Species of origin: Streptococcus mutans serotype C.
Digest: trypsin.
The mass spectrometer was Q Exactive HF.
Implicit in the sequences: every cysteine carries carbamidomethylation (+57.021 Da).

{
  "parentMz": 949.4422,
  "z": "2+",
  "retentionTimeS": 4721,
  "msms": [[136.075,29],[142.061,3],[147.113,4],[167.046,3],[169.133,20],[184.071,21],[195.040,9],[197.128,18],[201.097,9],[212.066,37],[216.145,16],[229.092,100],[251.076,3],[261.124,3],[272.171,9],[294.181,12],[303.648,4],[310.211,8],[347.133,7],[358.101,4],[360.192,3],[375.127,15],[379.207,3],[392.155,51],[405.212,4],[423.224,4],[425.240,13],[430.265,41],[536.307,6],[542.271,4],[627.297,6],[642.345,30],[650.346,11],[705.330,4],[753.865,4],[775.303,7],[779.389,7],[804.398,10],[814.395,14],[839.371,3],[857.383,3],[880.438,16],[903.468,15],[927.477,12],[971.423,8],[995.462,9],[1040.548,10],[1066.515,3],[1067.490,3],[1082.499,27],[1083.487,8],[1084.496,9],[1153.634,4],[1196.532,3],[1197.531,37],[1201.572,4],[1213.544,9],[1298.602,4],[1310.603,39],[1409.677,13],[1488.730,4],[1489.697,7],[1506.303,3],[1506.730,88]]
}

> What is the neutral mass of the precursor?
Neutral mass: 1896.870 Da; formula: (m/z − 1.00728) × 2.

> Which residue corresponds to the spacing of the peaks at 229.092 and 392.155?
The two peaks differ by 163.063; this matches tyrosine (Y), residue mass 163.063.

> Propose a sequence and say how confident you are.
NNYPVLDSDTENLEFK [firm, 99%]

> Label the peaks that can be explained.
229.092 b2, 1506.730 y13, 392.155 b3, 1310.603 y11, 1197.531 y10, 212.066 b2-NH3, 136.075 imm(Y), 1082.499 y9, 169.133 int. PV-CO, 197.128 int. PV, 880.438 y7, 375.127 b3-NH3, 425.240 int. PVLD, 1409.677 y12, 294.181 y2, 650.346 y5, 201.097 a2, 995.462 y8, 310.211 int. PVL, 1489.697 y13-NH3, 779.389 y6, 627.297 int. PVLDSD, 536.307 y4, 405.212 y3-H2O, 1488.730 y13-H2O, 705.330 y12 2+, 147.113 y1, 423.224 y3, 753.865 y13 2+, 261.124 int. YP, 360.192 int. YPV
Another precursor seems to contribute: LQHYYVVYGSQNNQLIIGDPDPSVK (3+, m/z 949.81): 379.207 b3, 430.265 y4, 542.271 b4, 642.345 y6, 804.398 b6, 814.395 y8, 903.468 b7, 927.477 y9